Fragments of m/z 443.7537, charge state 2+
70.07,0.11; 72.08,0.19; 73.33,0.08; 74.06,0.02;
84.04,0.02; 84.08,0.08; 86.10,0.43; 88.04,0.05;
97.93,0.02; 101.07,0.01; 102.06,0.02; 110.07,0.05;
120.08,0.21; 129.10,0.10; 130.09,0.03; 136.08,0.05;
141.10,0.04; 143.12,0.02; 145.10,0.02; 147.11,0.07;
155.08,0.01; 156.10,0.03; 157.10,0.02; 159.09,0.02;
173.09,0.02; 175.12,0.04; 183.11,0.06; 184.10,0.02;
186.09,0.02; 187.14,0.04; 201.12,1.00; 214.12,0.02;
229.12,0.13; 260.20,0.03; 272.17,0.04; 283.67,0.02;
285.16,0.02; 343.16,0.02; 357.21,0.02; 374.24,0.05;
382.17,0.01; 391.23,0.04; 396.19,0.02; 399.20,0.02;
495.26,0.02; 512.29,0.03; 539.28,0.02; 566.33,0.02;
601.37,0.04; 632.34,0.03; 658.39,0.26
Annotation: {"y1": 147.11, "y2": 260.20, "y3": 374.24, "y6": 601.37, "y7": 658.39, "b2": 229.12, "b4": 343.16, "y1-H2O": 129.10, "y1-NH3": 130.09, "y3-NH3": 357.21, "b6-H2O": 495.26, "a1": 88.04, "a2": 201.12, "int. GV": 157.10, "int. AN": 186.09, "int. GGV": 214.12, "int. VAN": 285.16, "Imm-V": 72.08, "Imm-K-NH3": 84.08, "Imm-L/I": 86.10}
Ranking:
#1 DLGGVANLK - 99%
Chemical formula: C38H67N11O13; Calculated monoisotopic mass: 885.4920 Da; Precursor error: +1.0 ppm; Share of listed intensity explained: 69%; Bond coverage: 6 of 8; Precursor neutral mass: 885.493 Da; Residues the ladder does not order: D1-L2, V5-A6

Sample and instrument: The sample under study is from Nematostella vectensis. Enzyme used for proteolysis: trypsin. The measurements used Q Exactive as the mass spectrometer and HCD for fragmentation.